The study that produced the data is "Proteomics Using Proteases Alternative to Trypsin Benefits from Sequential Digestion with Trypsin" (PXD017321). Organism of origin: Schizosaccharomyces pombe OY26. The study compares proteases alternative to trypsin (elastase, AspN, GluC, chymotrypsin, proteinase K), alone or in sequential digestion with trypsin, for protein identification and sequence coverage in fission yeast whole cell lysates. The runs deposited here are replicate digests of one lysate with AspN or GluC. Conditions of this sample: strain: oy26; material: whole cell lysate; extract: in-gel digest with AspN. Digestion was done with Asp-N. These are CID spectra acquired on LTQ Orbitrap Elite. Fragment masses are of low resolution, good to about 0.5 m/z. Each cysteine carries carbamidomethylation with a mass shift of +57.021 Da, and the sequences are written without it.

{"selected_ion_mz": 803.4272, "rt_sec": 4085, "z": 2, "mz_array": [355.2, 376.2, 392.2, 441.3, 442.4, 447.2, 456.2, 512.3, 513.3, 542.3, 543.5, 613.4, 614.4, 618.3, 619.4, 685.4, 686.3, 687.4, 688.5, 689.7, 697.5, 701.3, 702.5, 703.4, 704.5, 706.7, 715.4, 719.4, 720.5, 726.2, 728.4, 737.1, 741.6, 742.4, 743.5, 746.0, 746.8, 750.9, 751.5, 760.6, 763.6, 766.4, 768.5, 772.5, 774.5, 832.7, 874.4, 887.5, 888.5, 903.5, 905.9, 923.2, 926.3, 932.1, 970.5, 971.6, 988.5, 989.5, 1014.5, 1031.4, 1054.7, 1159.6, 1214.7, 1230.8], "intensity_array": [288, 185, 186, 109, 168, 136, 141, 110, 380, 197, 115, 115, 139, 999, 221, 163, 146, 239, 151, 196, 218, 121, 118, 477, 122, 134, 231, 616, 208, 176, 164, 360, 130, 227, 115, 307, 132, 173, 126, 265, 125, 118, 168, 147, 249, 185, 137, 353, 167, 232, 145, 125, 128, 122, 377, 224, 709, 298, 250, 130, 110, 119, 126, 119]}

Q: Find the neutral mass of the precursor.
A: With 1.00728 as the proton mass, (m/z − 1.00728) × 2 = 1604.840 Da.

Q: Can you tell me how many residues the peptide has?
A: The peptide has 15 residues.

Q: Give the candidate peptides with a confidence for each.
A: DLFAKQALTPEKSAS
Confidence in the match: confident, 99%

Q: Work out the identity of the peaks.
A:
  376.2 b3
  392.2 y4
  447.2 b4
  618.3 y6
  619.4 y6 isotope
  685.4 b6-H2O
  701.3 y7-H2O
  703.4 b6
  704.5 b6 isotope
  719.4 y7
  720.5 y7 isotope
  737.1 y14-H2O++
  746.0 y14++
  774.5 b7
  887.5 b8
  888.5 b8 isotope
  903.5 y9
  970.5 b9-H2O
  988.5 b9
  989.5 b9 isotope
  1014.5 y10-NH3
  1031.4 y10
  1159.6 y11
  1214.7 b11
  1230.8 y12

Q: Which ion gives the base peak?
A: m/z 618.3 is y6: the last 6 residues (PEKSAS), charge 1+.

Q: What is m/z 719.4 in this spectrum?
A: The peak at m/z 719.4 is the ion y7, which here means the last 7 residues (TPEKSAS), charge 1+.

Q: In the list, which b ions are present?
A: b3, b4, b6, b7, b8, b9 and b11.

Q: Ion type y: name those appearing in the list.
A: y4, y6, y7, y9, y10, y11, y12 and y14.